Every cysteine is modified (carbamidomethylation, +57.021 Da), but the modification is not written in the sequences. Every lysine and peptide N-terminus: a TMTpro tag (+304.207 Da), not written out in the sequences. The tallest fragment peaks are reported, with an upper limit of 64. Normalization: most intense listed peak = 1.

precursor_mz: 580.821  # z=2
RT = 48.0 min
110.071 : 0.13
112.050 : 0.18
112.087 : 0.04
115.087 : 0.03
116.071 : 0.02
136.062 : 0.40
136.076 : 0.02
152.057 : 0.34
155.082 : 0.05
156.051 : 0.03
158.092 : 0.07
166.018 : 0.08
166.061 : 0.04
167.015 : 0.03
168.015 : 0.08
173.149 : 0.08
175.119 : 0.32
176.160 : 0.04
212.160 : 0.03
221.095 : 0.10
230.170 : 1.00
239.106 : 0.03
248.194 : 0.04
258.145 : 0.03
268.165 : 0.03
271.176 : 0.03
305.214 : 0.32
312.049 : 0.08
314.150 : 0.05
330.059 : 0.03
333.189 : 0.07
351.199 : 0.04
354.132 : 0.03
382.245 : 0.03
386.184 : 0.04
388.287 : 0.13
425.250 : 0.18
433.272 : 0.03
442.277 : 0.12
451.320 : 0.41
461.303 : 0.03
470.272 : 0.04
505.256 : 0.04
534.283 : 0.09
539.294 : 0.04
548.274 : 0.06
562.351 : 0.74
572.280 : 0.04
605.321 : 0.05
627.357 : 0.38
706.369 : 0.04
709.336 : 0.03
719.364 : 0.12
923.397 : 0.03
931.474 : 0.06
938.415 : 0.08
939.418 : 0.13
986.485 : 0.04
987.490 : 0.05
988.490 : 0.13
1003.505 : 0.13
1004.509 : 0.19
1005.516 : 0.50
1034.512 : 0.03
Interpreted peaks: imm(R-NH3) (112.087); y1-NH3 (158.092); y1 (175.119); y2-NH3 (271.176); tag ion (305.214); y4-NH3 (425.250); y4 (442.277); b2 (534.283); y5-NH3 (539.294); b3 (605.321); y6 (627.357); b4 (719.364)
Candidates:
1. NDANPGIR: almost certain, 98%
PTMs: only the fixed ones
Calculated mass: 1159.6270 Da
Explained intensity: 22%
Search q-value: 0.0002
From protein: Serine/threonine-protein phosphatase 6 regulatory ankyrin repeat subunit A (ANKRD28, O15084)
Residues: 494-501
Neutral mass: 1159.627 Da

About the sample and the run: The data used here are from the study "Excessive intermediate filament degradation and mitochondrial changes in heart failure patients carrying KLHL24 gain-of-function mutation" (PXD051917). Biological source: Homo sapiens. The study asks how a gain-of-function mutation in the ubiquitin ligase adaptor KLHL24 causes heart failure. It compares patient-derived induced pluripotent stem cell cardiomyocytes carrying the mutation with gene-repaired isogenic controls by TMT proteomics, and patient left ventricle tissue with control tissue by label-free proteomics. Protease: trypsin. Setup: Orbitrap Exploris 480, HCD.